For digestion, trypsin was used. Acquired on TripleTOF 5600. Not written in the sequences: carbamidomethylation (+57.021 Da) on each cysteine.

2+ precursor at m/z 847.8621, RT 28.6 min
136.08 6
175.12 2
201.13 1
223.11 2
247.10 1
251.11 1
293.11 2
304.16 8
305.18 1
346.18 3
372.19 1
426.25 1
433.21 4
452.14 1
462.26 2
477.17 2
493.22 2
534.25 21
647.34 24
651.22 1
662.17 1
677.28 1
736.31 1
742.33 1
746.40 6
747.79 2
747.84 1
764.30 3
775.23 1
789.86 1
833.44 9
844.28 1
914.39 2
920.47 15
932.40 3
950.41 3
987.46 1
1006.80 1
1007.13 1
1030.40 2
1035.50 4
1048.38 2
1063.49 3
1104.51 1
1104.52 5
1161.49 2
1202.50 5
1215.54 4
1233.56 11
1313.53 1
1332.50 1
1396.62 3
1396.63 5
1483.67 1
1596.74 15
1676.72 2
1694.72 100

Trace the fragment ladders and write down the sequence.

Precursor: m/z 847.8621; charge: 2+; neutral mass: 1693.710 Da.

y series, C-terminal residue first, counted from water plus a proton (19.018):
y1 175.12: +156.10 = R
y2 304.16: +129.04 = E
y3 433.21: +129.05 = E
y4 534.25: +101.04 = T
y5 647.34: +113.09 = L/I
y6 746.40: +99.06 = V
y7 833.44: +87.04 = S
y8 920.47: +87.03 = S
y9 1035.50: +115.03 = D
y10 1202.50: +167.00 = S(+79.97)
From: last y ion; to: whole peptide (MH+); difference: 492.22 = an open gap

In the b series, reading runs from the N-terminus and begins at a proton (1.007):
b2 201.13: +200.12 = a gap that fits L/I + S, or T + V (order open)
b4 493.22: +292.09 = a gap that fits E + Y (order open)
b? 1048.38: +555.16 = an open gap

Together the steps give {200.12}{292.09}S[Phospho]DSSVLTEER, with each open stretch written as its mass. L = Leu or Ile.

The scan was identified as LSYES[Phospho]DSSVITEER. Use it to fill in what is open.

Gap 200.12 -> LS (200.116)
Gap 292.09 -> YE (292.106)
The whole peptide comes to 1693.708 Da, against 1693.710 measured.

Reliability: very strong, 99%
Peak identities:
175.12  y1
304.16  y2
433.21  y3
534.25  y4
647.34  y5
746.40  y6
833.44  y7
920.47  y8
1035.50  y9
1202.50  y10
747.79  y12²⁺
201.13  b2
493.22  b4
1048.38  b9
1104.52  y10-H3PO4
1233.56  y11-H3PO4
1313.53  y11-H2O
1396.62  y12-H3PO4
1483.67  y13-H3PO4
742.33  y13-H3PO4²⁺
346.18  b3-H2O
677.28  b6-H3PO4
764.30  b7-H3PO4
844.28  b7-H2O
950.41  b9-H3PO4
1063.49  b10-H3PO4
1694.72  precursor
293.11  internal YE
136.08  Imm-Y